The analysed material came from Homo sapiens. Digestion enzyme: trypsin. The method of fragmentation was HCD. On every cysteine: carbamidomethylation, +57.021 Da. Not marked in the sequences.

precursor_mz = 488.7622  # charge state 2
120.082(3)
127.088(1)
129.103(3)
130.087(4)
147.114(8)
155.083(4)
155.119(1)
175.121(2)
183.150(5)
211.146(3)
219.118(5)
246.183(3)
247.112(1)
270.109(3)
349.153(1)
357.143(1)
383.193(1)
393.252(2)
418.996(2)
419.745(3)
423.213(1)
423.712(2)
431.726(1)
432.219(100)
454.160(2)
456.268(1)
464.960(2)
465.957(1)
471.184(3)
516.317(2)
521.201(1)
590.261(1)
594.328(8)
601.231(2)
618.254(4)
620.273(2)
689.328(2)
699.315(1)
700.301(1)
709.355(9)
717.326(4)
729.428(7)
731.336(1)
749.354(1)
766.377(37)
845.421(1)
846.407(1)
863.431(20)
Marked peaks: 432.219 y(8)++, 766.377 y(7), 863.431 y(8), 709.355 y(6), 594.328 y(5), 147.114 y(1), 183.150 a(2), 618.254 int(PGN(deam)SNF), 130.087 y(1)-NH3, 155.083 int(PG), 270.109 int(PGN(deam)), 211.146 b(2), 129.103 y(1)-H2O, 120.082 imm. F, 471.184 int(PGN(deam)SN), 246.183 y(2), 393.252 y(3), 127.088 int(PG-CO), 845.421 y(8)-H2O, 423.213 y(8)-H2O++, 731.336 b(7), 349.153 int(SNF), 357.143 int(PGN(deam)S), 383.193 b(4), 749.354 y(7)-NH3, 846.407 y(8)-NH3
Peptide matches: {"IPGN(deam)SNFVK": "99%"}
Modifications: deamidation on N4
Formula: C44H69N11O14
Theoretical neutral mass: 975.5025 Da
Precursor mass error: +7.5 ppm
Protein: Glycerol kinase 2 (GK2, Q14410)
Residues: 130-138
Organism: Homo sapiens
Measured neutral mass: 975.510 Da